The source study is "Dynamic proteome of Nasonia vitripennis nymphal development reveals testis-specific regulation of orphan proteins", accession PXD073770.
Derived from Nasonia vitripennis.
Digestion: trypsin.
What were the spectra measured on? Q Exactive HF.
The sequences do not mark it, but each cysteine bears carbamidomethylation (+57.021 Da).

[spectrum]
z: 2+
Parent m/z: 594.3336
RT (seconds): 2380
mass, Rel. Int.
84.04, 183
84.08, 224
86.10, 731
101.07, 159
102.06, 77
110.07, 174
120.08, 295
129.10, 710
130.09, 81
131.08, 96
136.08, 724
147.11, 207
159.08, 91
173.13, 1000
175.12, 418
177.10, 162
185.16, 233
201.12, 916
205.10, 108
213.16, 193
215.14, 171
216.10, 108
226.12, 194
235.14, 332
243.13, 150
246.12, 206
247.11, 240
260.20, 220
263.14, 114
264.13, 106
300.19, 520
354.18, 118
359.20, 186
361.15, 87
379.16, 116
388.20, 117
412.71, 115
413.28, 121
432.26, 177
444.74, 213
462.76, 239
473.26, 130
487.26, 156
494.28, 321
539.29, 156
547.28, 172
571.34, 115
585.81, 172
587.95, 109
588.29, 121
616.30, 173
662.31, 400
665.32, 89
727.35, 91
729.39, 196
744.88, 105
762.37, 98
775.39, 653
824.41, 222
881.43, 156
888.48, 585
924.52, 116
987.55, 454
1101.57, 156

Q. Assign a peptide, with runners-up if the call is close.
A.
  SIVLLDDKER, 99%

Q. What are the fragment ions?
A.
- 173.13: a(2)
- 201.12: b(2)
- 86.10: imm L/I
- 775.39: y(6)
- 888.48: y(7)
- 300.19: b(3)
- 987.55: y(8)
- 175.12: y(1)
- 662.31: y(5)
- 494.28: y(8) 2+
- 185.16: int. IV-CO
- 84.08: imm K-NH3
- 444.74: y(7) 2+
- 213.16: int. IV
- 84.04: imm E-H2O
- 432.26: y(3)
- 547.28: y(4)
- 413.28: b(4)
- 388.20: y(6) 2+
- 102.06: imm E

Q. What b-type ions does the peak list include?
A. b2, b3 and b4.

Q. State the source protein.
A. ER membrane protein complex subunit 1 (A0A7M7T7T1), residues 597 to 606; the same sequence is also encoded elsewhere (other genes: 3).

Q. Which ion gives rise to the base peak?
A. m/z 173.13: a(2), the first 2 residues (SI), charge 1+, minus CO.